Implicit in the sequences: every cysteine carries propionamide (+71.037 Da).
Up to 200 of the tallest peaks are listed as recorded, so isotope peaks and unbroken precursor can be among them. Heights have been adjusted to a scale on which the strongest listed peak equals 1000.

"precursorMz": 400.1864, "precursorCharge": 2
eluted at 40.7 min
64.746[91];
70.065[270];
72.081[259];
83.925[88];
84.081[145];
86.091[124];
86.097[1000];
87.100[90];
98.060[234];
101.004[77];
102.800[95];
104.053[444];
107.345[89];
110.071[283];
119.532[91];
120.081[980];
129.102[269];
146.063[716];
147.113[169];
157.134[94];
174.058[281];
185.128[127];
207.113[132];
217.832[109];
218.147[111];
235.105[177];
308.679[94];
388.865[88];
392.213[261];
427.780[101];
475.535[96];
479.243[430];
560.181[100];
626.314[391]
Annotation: 84.081 (Imm-K-NH3), 104.053 (Imm-M), 120.081 (Imm-F), 129.102 (y1-H2O), 146.063 (a1), 147.113 (y1), 174.058 (b1), 207.113 (int. FS-CO), 218.147 (y2), 235.105 (int. FS), 392.213 (y4), 479.243 (y5), 626.314 (y6)
Proposed peptide: [Acetyl]-MFSSSAK, probability 99%
Mass error: +0.1 ppm
Share of listed intensity explained: 56%
Bonds covered: 5 of 6
Protein: Small ribosomal subunit protein eS7 (RPS7, A6H769)
Position in protein: 1-7
Measured neutral mass: 798.358 Da

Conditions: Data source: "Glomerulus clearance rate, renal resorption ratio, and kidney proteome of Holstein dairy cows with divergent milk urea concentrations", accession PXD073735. The biological material was derived from Bos taurus. Sample conditions: strain: German Holstein; material: kidney cortex and medulla; medium: total mixed ration, 15% crude protein. The sample was digested using trypsin. Instrument: Q Exactive HF.